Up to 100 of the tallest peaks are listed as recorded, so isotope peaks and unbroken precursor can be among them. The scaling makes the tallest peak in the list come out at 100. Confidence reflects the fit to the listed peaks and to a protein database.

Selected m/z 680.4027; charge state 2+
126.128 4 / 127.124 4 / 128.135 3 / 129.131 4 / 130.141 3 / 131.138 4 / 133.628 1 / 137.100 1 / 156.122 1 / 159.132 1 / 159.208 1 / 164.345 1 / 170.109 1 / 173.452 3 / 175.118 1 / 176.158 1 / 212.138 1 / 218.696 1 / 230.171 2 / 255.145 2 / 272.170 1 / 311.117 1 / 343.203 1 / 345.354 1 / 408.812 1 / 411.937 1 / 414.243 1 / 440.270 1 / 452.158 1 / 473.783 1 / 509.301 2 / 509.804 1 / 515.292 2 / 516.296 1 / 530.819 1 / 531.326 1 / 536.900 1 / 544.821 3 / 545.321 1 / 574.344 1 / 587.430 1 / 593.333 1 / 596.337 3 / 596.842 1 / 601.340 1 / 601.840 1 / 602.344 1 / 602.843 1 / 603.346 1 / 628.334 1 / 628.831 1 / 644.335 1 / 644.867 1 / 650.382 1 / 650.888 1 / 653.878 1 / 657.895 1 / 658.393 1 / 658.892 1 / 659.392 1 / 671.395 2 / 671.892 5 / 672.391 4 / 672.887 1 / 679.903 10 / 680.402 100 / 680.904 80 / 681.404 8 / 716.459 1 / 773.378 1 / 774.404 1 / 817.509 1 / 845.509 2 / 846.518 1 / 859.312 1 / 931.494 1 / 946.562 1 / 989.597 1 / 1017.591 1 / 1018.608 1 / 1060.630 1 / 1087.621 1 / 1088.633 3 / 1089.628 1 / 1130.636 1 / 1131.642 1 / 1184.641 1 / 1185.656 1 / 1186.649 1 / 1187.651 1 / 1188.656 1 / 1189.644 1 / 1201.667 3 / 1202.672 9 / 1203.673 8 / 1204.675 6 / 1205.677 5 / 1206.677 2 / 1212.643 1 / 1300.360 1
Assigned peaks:
* 175.118 = y1
* 272.170 = y2
* 343.203 = y3
* 414.243 = y4
* 515.292 = y5
* 644.335 = y6
* 773.378 = y7
* 587.430 = b1
* 716.459 = b2
* 845.509 = b3
* 946.562 = b4
* 473.783 = b4++
* 1017.591 = b5
* 509.301 = b5++
* 1088.633 = b6
* 544.821 = b6++
* 255.145 = y2-NH3
* 817.509 = a3
* 989.597 = a5
* 1060.630 = a6
* 671.395 = parent-H2O++
* 671.892 = parent-NH3++
* 680.402 = parent++
* 230.171 = intact tag
* 126.128 = tag reporter
* 127.124 = tag reporter
* 128.135 = tag reporter
* 129.131 = tag reporter
* 130.141 = tag reporter
* 131.138 = tag reporter
* 509.804 = b5++ iso1
* 516.296 = y5 iso1
* 545.321 = b6++ iso1
* 672.391 = parent-NH3++ iso1
* 672.887 = parent-NH3++ iso2
* 680.904 = parent++ iso1
* 681.404 = parent++ iso2
* 846.518 = b3 iso1
* 1089.628 = b6 iso1
Matches:
* [+229.1629]-K[+229.1629]EETAAPR (0.99)
Calculated mass: 1358.7924 Da
Precursor error: -1.1 ppm
Intensity explained: 76%
Bond coverage: 7 of 7
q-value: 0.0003
Order taken from the database: none

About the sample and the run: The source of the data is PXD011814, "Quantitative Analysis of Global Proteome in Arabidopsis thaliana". Species of origin: Arabidopsis thaliana. The sample: material: seedling. Cleavage enzyme: trypsin. Instrument used: Q Exactive. Fragmentation used: HCD.